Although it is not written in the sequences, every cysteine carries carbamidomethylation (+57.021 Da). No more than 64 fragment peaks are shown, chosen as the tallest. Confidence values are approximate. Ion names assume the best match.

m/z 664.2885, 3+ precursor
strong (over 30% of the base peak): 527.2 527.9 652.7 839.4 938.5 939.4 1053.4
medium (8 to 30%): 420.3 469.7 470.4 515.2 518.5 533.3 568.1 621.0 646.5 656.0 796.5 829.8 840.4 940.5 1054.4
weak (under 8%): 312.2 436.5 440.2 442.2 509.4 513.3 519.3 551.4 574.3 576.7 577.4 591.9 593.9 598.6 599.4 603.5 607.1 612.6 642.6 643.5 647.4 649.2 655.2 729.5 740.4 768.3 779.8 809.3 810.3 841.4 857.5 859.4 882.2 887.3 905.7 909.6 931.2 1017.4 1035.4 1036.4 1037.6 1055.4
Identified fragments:
- 420.3: b7(2+)
- 469.7: b8(2+) or y8-H2O(2+)
- 518.5: b9(2+)
- 527.2: y9(2+)
- 568.1: y10-H2O(2+)
- 576.7: y10(2+)
- 612.6: b11(2+)
- 656.0: b12(2+)
- 740.4: b6
- 768.3: y6
- 839.4: b7
- 840.4: b7 13C
- 938.5: b8
- 939.4: b8 13C
- 1053.4: y9
- 1054.4: y9 13C
Possible sequences:
- KFSDFDVVPSTSCSHDY, 0.99
Formula: C87H123N21O31S; Theoretical neutral mass: 1989.8415 Da; Error: +1.1 ppm; Residues the ladder does not order: K1-D6, S10-T11, C13-Y17

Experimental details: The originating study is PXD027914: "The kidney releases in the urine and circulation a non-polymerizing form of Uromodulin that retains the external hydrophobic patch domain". The sample comes from Homo sapiens. Experimental condition: method: Orbitrap Fusion Lumos, chymotrypsin digest, CID. The proteins were cleaved with chymotrypsin. MS/MS fragmentation: CID. Fragment masses are of low resolution, good to about 0.5 m/z.